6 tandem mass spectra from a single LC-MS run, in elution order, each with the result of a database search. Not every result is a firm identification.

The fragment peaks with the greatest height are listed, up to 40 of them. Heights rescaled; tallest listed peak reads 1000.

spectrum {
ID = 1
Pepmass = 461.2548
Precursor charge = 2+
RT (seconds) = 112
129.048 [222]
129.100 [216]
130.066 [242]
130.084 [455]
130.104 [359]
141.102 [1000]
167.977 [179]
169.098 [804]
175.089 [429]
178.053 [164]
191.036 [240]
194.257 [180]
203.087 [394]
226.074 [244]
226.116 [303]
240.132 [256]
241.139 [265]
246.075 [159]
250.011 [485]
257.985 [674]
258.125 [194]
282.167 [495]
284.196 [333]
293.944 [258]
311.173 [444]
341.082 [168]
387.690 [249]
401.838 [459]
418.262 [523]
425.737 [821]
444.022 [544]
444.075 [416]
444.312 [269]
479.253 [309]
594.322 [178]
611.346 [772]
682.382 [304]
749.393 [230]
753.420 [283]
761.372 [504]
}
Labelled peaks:
- y1-H2O, 129.10
- y1-NH3, 130.08
- a2, 141.10
- b2, 169.10
- b3, 240.13
- b4, 311.17
- y9^2+, 425.74
- b6, 479.25
- y6-NH3, 594.32
- y6, 611.35
- y7, 682.38
- y8, 753.42
Rank 1: APAAPAAPQK (confidence 0.90)

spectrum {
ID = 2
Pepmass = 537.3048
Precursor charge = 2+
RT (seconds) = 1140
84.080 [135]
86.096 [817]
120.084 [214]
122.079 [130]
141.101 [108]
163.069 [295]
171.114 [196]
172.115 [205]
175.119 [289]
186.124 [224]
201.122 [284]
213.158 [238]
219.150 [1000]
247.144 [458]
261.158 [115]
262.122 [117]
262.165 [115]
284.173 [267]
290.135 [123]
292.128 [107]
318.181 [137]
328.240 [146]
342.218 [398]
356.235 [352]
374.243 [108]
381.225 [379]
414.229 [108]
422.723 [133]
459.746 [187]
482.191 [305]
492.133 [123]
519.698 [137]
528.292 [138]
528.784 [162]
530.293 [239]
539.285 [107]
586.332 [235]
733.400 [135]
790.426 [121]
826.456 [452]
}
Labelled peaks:
- imm(K-NH3), 84.08
- imm(F), 120.08
- b2, 186.12
- b4, 342.22
- b6, 586.33
- b7, 733.40
Rank 1: KGVGFPFPPK (confidence 0.45) / FVANIFPHK with an M+1 precursor (confidence 0.15)

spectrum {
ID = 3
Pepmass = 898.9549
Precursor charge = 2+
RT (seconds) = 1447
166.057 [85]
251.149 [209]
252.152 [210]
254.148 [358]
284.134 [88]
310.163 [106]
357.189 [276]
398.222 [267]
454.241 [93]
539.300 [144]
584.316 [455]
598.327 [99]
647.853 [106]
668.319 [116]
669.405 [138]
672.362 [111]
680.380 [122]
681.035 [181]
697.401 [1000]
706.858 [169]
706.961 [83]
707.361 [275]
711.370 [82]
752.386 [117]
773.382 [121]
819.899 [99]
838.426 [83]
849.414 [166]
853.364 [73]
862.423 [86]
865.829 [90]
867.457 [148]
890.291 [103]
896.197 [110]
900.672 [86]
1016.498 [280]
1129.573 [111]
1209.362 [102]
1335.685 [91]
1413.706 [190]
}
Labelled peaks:
- b3, 254.15
- int(WLG), 357.19
- int(PWLG), 454.24
- b6, 668.32
- y12^2+, 706.86
- y12^2+ isotope, 707.36
- b8, 838.43
- y15^2+, 849.41
- y7, 862.42
- y9, 1016.50
- y10, 1129.57
Rank 1: VGPMPWLGPQTDETIR (confidence 0.90)

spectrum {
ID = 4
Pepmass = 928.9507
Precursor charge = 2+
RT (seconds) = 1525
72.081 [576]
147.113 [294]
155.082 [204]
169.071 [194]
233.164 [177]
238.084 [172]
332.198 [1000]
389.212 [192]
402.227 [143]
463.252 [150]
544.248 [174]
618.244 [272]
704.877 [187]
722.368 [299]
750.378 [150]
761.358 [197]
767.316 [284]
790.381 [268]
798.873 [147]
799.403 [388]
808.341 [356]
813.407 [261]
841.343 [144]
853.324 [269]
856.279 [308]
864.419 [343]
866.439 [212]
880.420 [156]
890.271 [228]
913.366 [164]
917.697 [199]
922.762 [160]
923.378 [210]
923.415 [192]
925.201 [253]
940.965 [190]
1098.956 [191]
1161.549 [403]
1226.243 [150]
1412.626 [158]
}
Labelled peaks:
- y1, 147.11
- a2, 233.16
- b3, 332.20
- y7, 750.38
- y8-NH3, 790.38
- y16^2+, 798.87
- y9, 864.42
- b8, 880.42
- y14, 1412.63
Rank 1: FLALGC[+57.0215]SMLGGSLNSAMK (confidence 0.90)

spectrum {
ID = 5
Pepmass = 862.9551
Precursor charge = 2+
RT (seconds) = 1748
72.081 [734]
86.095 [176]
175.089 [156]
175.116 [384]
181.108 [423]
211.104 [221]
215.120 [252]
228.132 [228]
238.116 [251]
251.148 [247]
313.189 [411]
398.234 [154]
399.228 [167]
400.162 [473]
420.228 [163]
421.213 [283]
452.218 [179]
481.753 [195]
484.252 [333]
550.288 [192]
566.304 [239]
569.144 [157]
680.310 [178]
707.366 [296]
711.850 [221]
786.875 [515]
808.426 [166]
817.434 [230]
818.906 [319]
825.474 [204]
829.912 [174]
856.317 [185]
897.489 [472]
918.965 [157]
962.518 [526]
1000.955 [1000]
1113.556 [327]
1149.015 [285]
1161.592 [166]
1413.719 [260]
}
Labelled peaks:
- imm(V), 72.08
- imm(L/I), 86.10
- y1, 175.12
- b3, 313.19
- y3, 452.22
- y6-NH3, 808.43
- y6, 825.47
- y7, 962.52
Rank 1: VNVSSYIHFLLNYR (confidence 0.90)

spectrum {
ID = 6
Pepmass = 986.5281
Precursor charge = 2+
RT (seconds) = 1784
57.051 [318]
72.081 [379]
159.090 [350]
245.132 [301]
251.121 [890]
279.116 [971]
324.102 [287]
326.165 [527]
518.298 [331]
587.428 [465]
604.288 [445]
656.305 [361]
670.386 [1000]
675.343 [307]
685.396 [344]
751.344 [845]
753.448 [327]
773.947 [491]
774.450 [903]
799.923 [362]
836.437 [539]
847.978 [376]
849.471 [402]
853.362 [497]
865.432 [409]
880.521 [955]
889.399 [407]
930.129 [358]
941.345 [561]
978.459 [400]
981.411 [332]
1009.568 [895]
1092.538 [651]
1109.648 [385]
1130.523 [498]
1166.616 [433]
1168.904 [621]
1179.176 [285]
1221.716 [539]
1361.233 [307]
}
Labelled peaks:
- imm(V), 72.08
- a2, 251.12
- b2, 279.12
- y7, 670.39
- b6, 751.34
- y15^2+, 773.95
- y15^2+ isotope, 774.45
- y9, 880.52
- y10, 1009.57
- b9, 1092.54
- y12, 1221.72
Rank 1: FMFPEVIVEPIPVGQAAK (confidence 0.90)

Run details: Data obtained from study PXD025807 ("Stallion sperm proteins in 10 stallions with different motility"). Sample species: Equus caballus. Sample details: material: spermatozoa; method: reversed-phase UHPLC, positive ESI, Q-TOF, auto MS/MS, label-free. Proteolytic enzyme: trypsin. Method used for fragmentation: CID.